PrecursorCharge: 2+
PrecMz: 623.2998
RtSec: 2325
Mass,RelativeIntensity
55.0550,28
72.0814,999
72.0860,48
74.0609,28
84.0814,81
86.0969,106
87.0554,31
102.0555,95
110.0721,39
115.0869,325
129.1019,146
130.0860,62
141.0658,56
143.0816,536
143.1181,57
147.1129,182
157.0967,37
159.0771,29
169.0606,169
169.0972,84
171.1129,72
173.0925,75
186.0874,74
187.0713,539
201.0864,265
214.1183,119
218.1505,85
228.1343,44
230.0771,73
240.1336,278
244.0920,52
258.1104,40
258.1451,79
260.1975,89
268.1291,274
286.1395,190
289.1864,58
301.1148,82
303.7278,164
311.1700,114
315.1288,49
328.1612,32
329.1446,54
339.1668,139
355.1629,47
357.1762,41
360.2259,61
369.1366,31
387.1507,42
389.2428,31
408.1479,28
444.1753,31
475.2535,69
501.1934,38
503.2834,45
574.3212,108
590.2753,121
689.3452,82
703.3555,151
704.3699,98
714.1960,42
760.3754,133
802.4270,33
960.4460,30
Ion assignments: 72.0814 [Imm-V], 84.0814 [Imm-K-NH3], 86.0969 [Imm-L/I], 87.0554 [Imm-N], 102.0555 [a1+], 129.1019 [y1-H2O+], 130.0860 [y1-NH3+], 143.1181 [internal VA-CO], 147.1129 [y1+], 157.0967 [internal GV], 159.0771 [a2+], 169.0606 [b2-H2O+], 171.1129 [internal VA], 173.0925 [internal AE-CO], 186.0874 [internal AN], 187.0713 [b2+], 201.0864 [internal AE], 228.1343 [internal GVA], 244.0920 [internal NE], 258.1104 [internal ADA], 258.1451 [a3+], 260.1975 [y2+], 268.1291 [b3-H2O+], 286.1395 [b3+], 301.1148 [internal DAN], 315.1288 [internal ANE], 339.1668 [b4-H2O+], 357.1762 [b4+], 387.1507 [internal AEAD], 389.2428 [y3+], 503.2834 [y4+], 574.3212 [y5+], 689.3452 [y6+], 760.3754 [y7+]
Interpretation: EGVAEADANELK [0.99]
Elemental formula: C51H84N14O22 | Calculated mass: 1244.5885 Da | Explained intensity: 61% | Cleavages seen: 10 of 11 | Protein match: Large ribosomal subunit protein bL12 (rplL, A0A3F3H2B6) | Position in protein: 98-109 | Species: Fructobacillus tropaeoli | Measured neutral mass: 1244.585 Da | Order not shown by the fragments: E1-G2

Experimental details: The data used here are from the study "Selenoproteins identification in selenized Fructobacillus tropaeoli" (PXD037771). The sample is from Fructobacillus tropaeoli. The sample: strain: CRL 2034; material: cell-free extract; medium: MRSf; time: 24 h growth; extract: size-exclusion chromatography selenium peak fraction, trypsin digest. The proteins underwent trypsin digestion. For these measurements the instrument was Q Exactive HF and fragmentation was done by HCD.